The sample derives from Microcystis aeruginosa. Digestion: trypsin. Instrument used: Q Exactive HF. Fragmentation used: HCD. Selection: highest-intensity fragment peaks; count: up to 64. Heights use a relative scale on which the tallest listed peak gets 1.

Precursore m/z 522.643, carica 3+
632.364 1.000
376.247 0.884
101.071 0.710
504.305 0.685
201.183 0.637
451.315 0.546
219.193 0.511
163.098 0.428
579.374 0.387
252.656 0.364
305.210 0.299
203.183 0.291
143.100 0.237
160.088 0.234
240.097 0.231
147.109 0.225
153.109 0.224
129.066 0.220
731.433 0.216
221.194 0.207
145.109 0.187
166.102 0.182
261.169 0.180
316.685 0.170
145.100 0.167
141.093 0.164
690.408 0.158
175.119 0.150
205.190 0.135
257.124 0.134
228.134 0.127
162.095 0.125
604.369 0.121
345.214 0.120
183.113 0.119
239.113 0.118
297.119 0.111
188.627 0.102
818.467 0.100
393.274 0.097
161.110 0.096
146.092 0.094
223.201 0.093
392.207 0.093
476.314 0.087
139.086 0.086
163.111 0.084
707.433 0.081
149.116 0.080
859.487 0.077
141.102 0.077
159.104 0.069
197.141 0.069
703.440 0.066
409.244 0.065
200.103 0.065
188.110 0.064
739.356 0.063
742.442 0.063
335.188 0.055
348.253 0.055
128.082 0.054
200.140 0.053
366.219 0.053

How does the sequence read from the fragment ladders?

With a charge of 3+, the precursor at m/z 522.643 amounts to 1564.907 Da as a neutral molecule.

Reading the y ions from the C-terminus, with water plus a proton (19.018) as the start:
y1 451.315: +432.297 = K(+304.21)
y 579.374: +128.059 = a gap consistent with Q, or A + G
y 707.433: +128.059 = Q
Interval from the last y ion to the full peptide (MH+): 858.48 = an unread stretch

Series: b; read from: N-terminus; start: a proton (1.007):
b1 376.247: +375.240 = A with the terminal +304.21
b2 504.305: +128.058 = Q
b3 632.364: +128.059 = Q
b4 731.433: +99.069 = V
b5 859.487: +128.054 = Q

These singly charged ions give only part of the sequence: [iTRAQ8plex]-AQQVQQ<128.059>K[iTRAQ8plex].

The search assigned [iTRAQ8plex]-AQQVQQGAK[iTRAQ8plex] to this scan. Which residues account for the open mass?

Gap 128.059 -> GA (128.059)
Its calculated mass is 1564.915 Da, and the precursor gives 1564.907.

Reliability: very high
Annotated peaks:
632.364: b3
376.247: b1
101.071: imm. Q
504.305: b2
451.315: y1
579.374: y3
305.210: whole tag
731.433: b4
690.408: y4-NH3
257.124: internal QGA
604.369: a3
818.467: y5-NH3
476.314: a2
707.433: y4
859.487: b5
703.440: a4
348.253: a1